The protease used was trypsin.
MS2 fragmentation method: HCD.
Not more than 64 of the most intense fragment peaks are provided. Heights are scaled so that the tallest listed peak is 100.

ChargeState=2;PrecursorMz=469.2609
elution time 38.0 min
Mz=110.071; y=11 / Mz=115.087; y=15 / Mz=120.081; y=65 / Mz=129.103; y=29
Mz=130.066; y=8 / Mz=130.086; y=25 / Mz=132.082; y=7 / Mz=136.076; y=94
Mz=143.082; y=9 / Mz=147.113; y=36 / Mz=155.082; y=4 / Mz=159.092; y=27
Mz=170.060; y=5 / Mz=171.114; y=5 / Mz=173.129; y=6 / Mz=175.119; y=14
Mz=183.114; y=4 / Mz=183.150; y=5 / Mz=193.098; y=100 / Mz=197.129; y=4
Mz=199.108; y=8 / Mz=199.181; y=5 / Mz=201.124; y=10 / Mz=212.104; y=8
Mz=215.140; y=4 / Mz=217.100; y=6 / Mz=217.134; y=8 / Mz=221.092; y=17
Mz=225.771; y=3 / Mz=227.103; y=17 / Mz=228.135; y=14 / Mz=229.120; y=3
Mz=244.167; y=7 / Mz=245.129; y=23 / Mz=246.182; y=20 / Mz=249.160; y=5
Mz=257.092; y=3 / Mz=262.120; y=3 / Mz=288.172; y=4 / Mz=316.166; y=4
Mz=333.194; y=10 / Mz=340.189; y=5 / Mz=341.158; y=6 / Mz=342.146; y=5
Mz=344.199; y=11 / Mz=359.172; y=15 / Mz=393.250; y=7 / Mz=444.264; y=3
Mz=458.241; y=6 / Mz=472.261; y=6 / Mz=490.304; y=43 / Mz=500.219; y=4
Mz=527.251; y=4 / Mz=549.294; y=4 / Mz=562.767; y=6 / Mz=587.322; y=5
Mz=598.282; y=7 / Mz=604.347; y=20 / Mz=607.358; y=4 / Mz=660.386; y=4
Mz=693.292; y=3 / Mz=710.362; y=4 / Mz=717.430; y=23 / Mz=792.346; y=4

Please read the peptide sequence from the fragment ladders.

The uncharged mass of the precursor at m/z 469.2609 (2+) is 936.507 Da.

With water plus a proton (19.018) as the starting point, the y ladder from the C-terminus reads:
y1 147.113: +128.095 = K
y2 246.182: +99.069 = V
y3 393.250: +147.068 = F
y4 490.304: +97.054 = P
y5 604.347: +114.043 = N
y6 717.430: +113.083 = L/I
End of the y ladder to MH+: 220.08 = a gap that may be G + Y (this step gives no order)

Partial sequence: [gap 220.08]LNPFVK. Each L may be isoleucine.

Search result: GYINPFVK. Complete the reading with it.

The gap of 220.08 is GY, calculated 220.085.
Calculated mass 936.507 Da; observed 936.507 Da.

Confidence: very strong
Fragment matches:
y1 147.113
y2 246.182
y3 393.250
y4 490.304
y5 604.347
y6 717.430
b2 221.092
y1-H2O 129.103
y1-NH3 130.086
y5-NH3 587.322
b3-H2O 316.166
a2 193.098
internal NP 212.104
internal PF-CO 217.134
internal IN 228.135
internal PF 245.129
internal PFV 344.199
internal NPF 359.172
internal NPFV 458.241
imm(F) 120.081
imm(Y) 136.076